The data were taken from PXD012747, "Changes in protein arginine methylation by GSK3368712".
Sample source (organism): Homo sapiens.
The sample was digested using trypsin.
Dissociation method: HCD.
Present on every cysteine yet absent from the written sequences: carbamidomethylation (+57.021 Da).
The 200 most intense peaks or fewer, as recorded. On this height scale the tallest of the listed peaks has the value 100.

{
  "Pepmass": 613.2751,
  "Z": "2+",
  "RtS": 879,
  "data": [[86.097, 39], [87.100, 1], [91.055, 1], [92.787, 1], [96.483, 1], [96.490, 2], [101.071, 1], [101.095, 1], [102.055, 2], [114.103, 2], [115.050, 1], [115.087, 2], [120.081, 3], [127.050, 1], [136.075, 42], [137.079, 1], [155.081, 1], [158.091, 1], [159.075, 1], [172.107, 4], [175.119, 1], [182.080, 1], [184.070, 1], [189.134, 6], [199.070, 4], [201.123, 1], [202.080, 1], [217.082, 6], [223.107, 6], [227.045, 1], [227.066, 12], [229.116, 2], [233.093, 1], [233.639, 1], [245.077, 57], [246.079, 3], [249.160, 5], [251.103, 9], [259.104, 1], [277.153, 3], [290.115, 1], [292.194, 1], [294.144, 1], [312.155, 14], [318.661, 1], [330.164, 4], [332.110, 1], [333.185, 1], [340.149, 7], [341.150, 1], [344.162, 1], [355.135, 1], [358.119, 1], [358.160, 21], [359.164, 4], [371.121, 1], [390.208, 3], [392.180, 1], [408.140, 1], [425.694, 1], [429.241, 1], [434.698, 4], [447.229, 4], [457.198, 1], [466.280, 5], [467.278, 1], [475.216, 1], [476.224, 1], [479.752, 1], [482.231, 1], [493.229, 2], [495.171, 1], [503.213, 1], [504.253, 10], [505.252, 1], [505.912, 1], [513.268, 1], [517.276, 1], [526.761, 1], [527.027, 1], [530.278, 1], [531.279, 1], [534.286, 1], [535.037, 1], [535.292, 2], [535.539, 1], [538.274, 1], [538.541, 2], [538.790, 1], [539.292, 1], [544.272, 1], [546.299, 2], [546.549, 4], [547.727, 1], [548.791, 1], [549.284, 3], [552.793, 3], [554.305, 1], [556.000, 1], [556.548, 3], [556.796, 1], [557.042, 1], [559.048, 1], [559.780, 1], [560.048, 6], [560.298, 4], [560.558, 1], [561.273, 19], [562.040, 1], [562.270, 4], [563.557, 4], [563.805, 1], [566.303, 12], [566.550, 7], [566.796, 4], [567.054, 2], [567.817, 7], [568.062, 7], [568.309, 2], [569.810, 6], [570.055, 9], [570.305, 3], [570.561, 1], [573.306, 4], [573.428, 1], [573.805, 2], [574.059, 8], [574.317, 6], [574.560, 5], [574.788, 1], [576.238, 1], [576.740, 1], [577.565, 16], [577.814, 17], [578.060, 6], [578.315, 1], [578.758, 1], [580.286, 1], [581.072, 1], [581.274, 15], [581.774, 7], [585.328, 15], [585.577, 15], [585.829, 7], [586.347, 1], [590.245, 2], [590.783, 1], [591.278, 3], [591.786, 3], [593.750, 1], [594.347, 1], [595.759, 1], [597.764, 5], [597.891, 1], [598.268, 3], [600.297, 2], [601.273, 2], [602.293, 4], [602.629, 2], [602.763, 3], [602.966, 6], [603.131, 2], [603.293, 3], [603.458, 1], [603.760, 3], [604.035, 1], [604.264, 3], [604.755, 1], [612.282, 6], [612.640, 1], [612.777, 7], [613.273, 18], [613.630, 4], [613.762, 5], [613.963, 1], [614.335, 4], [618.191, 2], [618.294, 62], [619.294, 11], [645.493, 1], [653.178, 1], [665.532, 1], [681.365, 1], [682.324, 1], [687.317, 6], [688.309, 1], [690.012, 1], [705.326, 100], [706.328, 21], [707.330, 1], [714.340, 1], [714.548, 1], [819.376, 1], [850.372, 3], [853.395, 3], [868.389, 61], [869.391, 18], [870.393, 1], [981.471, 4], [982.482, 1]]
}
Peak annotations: 189.134: y1 +R[Methyl], 333.185: y3 +GS, 390.208: y4 +G, 447.229: y5 +G, 504.253: y6 +G, 561.273: y7 +G, 618.294: y8 +G, 705.326: y9 +S, 868.389: y10 +Y, 434.698: y10^2+, 981.471: y11 +I, 245.077: b2 +ED, 358.160: b3 +I, 172.107: y1-17, 601.273: y8-17, 687.317: y9-18, 344.162: y9-18^2+, 850.372: y10-18, 425.694: y10-18^2+, 482.231: y11-18^2+, 227.066: b2-18, 340.149: b3-18, 503.213: b4-18, 590.245: b5-18, 102.055: a1, 217.082: a2, 330.164: a3, 604.264: parent-18^2+, 604.755: parent-17^2+, 613.273: parent^2+, 115.050: int GG, 184.070: int SGG-18, 201.123: int DI-28, 202.080: int SGG, 223.107: int YS-28, 229.116: int DI, 233.093: int YS-18, 249.160: int IY-28, 251.103: int YS, 259.104: int SGGG, 277.153: int IY, 392.180: int DIY, 86.097: imm L/I, 136.075: imm Y, 87.100: imm L/I isotope, 137.079: imm Y isotope, 246.079: b2 isotope, 341.150: b3-18 isotope, 359.164: b3 isotope, 505.252: y6 isotope, 619.294: y8 isotope, 706.328: y9 isotope, 707.330: y9 2nd isotope, 869.391: y10 isotope, 870.393: y10 2nd isotope, 982.482: y11 isotope
Rank 1: EDIYSGGGGGGSR[Methyl], probability 99%
Calculated mass: 1224.5371 Da; Explained intensity: 60%; Organism: Homo sapiens; Measured neutral mass: 1224.536 Da